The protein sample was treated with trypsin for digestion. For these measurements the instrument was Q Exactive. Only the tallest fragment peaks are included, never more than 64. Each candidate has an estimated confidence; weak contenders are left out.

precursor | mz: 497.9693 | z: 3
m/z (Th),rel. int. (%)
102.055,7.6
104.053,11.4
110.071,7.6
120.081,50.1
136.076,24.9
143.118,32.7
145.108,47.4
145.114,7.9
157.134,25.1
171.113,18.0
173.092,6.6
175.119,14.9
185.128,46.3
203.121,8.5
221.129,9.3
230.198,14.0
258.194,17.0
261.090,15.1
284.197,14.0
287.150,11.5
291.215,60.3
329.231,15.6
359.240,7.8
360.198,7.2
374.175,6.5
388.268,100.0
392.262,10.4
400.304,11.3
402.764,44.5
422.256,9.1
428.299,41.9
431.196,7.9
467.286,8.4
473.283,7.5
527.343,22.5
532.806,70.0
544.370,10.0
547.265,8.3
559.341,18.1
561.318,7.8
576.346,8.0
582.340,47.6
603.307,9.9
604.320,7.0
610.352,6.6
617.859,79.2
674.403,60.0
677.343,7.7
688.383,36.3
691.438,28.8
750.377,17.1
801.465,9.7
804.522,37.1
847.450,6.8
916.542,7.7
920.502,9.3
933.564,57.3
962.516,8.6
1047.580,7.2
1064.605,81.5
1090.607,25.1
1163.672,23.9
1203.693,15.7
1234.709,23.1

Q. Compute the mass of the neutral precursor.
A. 1490.886 Da, calculated as (m/z − 1.00728) × 3.

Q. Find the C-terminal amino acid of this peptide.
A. Lysine [K].

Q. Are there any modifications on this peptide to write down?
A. Yes - an iTRAQ 4-plex tag on the N-terminus and an iTRAQ 4-plex tag on K10.

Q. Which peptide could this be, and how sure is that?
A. (itraq4)-IAVMELFRPK(itraq4)
Confidence: high

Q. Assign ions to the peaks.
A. 102.055 is imm E | 104.053 is imm M | 120.081 is imm F | 143.118 is int AV-CO | 145.108 is intact tag | 171.113 is int AV | 230.198 is a(1) | 258.194 is b(1) | 261.090 is int ME | 291.215 is y(1) | 329.231 is b(2) | 374.175 is int MEL | 388.268 is y(2) | 400.304 is a(3) | 402.764 is y(5)^2 | 428.299 is b(3) | 431.196 is int AVME | 467.286 is y(6)^2 | 527.343 is y(3)-NH3 | 532.806 is y(7)^2 | 544.370 is y(3) | 559.341 is b(4) | 582.340 is y(8)^2 | 617.859 is y(9)^2 | 688.383 is b(5) | 691.438 is y(4) | 801.465 is b(6) | 804.522 is y(5) | 916.542 is y(6)-NH3 | 933.564 is y(6) | 1047.580 is y(7)-NH3 | 1064.605 is y(7) | 1163.672 is y(8) | 1234.709 is y(9)